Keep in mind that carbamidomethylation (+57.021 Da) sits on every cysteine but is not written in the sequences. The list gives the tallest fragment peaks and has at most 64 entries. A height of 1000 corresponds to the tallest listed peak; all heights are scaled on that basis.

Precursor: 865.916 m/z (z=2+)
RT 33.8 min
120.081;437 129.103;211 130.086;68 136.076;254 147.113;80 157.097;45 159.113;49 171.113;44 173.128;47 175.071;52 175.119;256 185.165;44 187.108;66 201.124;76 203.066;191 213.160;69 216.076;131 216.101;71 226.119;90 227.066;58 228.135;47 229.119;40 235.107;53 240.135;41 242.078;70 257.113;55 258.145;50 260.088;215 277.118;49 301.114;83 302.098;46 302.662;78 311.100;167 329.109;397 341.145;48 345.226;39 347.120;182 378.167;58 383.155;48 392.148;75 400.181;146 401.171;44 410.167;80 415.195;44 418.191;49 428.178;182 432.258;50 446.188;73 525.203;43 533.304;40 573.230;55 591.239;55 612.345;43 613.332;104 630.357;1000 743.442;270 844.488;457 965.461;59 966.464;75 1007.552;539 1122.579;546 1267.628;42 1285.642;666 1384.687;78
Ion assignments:
- y1, 175.119
- y3, 345.226
- y4, 432.258
- y5, 533.304
- y6, 630.357
- y7, 743.442
- y8, 844.488
- y9, 1007.552
- y10, 1122.579
- y11, 1285.642
- b2, 203.066
- b3, 260.088
- b4, 347.120
- b5, 446.188
- y6-H2O, 612.345
- y6-NH3, 613.332
- y11-H2O, 1267.628
- b3-H2O, 242.078
- b4-H2O, 329.109
- b5-H2O, 428.178
- b6-H2O, 591.239
- a2, 175.071
- a5, 418.191
- int. SV-CO, 159.113
- int. GL, 171.113
- int. SV, 187.108
- int. SGL-H2O, 240.135
- int. SGL, 258.145
- int. VYD, 378.167
- imm(Y), 136.076
Top hit: SN(deam)GSVYDYTLPTSGLR (prob. 0.98)
Modifications: deamidation on N2 | Intensity explained: 68% | Backbone bonds with an ion: 13 of 15 | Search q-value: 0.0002 | Organism: Echinococcus multilocularis | Residues whose order the peaks leave open: S1-N2, G14-L15

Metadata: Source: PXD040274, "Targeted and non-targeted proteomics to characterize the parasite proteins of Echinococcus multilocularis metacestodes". Sample organism: Echinococcus multilocularis. Experimental condition: material: metacestode vesicle tissue; method: nanoLC C18, Q Exactive, data-dependent label-free. The protein sample was treated with trypsin for digestion. These are HCD spectra.